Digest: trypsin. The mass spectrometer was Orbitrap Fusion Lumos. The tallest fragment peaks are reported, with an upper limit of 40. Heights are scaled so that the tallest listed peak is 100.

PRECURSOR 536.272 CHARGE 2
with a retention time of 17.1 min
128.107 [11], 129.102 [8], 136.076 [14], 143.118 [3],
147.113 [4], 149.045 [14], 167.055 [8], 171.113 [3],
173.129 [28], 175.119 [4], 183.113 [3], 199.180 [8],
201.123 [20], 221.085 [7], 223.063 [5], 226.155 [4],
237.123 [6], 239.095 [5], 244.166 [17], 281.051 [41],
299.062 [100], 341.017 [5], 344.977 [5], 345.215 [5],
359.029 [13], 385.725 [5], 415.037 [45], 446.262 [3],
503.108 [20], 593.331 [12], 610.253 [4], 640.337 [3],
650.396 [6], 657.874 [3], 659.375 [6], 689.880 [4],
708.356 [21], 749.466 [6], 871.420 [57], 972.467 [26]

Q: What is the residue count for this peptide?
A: Length: 9 residues.

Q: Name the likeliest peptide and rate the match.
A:
1. SLYDFGELK - near certain

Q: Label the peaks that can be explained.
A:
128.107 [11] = ?, 129.102 [8] = y1-H2O, 136.076 [14] = immonium Y, 143.118 [3] = ?,
147.113 [4] = y1, 149.045 [14] = ?, 167.055 [8] = ?, 171.113 [3] = ?,
173.129 [28] = a2, 175.119 [4] = ?, 183.113 [3] = b2-H2O, 199.180 [8] = ?,
201.123 [20] = b2, 221.085 [7] = ?, 223.063 [5] = ?, 226.155 [4] = ?,
237.123 [6] = ?, 239.095 [5] = ?, 244.166 [17] = ?, 281.051 [41] = ?,
299.062 [100] = ?, 341.017 [5] = ?, 344.977 [5] = ?, 345.215 [5] = ?,
359.029 [13] = ?, 385.725 [5] = ?, 415.037 [45] = ?, 446.262 [3] = y4,
503.108 [20] = ?, 593.331 [12] = y5, 610.253 [4] = ?, 640.337 [3] = ?,
650.396 [6] = ?, 657.874 [3] = ?, 659.375 [6] = ?, 689.880 [4] = ?,
708.356 [21] = y6, 749.466 [6] = ?, 871.420 [57] = y7, 972.467 [26] = ?

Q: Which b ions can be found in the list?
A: b2.

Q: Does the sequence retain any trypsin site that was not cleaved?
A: Zero.

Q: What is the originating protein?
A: Cadherin-22 (CDH22, Q9UJ99), residues 690 to 698.